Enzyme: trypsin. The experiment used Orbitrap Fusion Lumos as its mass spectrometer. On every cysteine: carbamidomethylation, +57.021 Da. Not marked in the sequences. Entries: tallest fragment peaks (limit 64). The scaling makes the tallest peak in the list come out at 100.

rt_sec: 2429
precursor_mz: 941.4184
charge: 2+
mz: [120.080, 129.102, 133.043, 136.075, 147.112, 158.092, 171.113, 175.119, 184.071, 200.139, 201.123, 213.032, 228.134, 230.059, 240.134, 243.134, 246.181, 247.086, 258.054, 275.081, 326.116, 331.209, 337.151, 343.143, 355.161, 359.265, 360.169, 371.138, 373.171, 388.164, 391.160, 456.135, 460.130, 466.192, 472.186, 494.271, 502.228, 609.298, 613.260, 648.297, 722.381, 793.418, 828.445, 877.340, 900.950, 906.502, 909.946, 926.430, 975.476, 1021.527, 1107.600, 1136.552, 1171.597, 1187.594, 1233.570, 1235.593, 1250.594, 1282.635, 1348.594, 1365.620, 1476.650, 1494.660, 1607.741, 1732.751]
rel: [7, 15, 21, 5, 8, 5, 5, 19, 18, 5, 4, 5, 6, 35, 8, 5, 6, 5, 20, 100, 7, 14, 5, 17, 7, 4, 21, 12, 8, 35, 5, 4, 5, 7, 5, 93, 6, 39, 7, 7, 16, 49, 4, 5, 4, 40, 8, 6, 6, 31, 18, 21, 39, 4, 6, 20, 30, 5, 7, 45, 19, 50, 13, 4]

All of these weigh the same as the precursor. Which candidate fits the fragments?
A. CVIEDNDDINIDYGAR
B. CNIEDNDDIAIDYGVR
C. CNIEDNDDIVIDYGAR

Which one? B, CNIEDNDDIAIDYGVR. Compare the matched b and y ions: 2 for A, 15 for B and 11 for C.

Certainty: 0.99
Fragment annotation: 275.081: b2; 494.271: y4; 1494.660: y13; 793.418: y7; 1365.620: y12; 906.502: y8; 609.298: y5; 388.164: b3; 1021.527: y9; 1250.594: y11; 360.169: a3; 133.043: a1; 1136.552: y10; 258.054: b2-NH3; 175.119: y1; 1476.650: y13-H2O; 722.381: y6; 331.209: y3; 1607.741: y14; 371.138: b3-NH3; 1348.594: y12-NH3; 1233.570: y11-NH3; 228.134: internal NI; 247.086: a2; 200.139: internal NI-CO; 243.134: internal IE; 136.075: immonium Y; 158.092: y1-NH3; 460.130: internal DNDD